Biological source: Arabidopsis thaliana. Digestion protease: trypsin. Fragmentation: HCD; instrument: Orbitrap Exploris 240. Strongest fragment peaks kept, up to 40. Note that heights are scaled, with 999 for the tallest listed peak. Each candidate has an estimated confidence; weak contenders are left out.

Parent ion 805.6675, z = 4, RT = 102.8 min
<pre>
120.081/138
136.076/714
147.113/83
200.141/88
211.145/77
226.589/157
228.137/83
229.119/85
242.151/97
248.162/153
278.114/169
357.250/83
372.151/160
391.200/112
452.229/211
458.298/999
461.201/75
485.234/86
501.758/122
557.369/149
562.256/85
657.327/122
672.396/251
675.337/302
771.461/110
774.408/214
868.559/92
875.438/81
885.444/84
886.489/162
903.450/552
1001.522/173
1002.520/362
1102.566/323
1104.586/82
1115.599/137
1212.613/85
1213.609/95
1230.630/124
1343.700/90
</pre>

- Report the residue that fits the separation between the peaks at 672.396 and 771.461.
  Here the gap is 99.065, a match for valine (V) with its residue mass of 99.068.

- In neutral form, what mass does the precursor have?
  Using (m/z − 1.00728) × 4, the mass is 3218.641 Da.

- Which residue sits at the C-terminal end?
  Lysine, symbol K.

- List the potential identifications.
  * PFSETLVEVLYNINEQLQTDDVDVPLTK [99%]

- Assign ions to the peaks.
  [(458.298, "y4"), (136.076, "imm. Y"), (903.450, "b8"), (1002.520, "b9"), (1102.566, "y10"), (675.337, "b6"), (672.396, "y6"), (774.408, "b7"), (1001.522, "y9"), (278.114, "internal YN"), (886.489, "y8"), (372.151, "internal NEQ"), (248.162, "y2"), (557.369, "y5"), (120.081, "imm. F"), (1115.599, "b10"), (1230.630, "y11"), (657.327, "b6-H2O"), (391.200, "internal LYN"), (771.461, "y7"), (242.151, "internal QL"), (1213.609, "y11-NH3"), (1343.700, "y12"), (200.141, "internal NI-CO"), (485.234, "internal INEQ"), (229.119, "internal VE"), (1212.613, "y11-H2O"), (562.256, "b5"), (885.444, "b8-H2O"), (147.113, "y1"), (228.137, "internal NI"), (211.145, "internal PL"), (461.201, "b4")]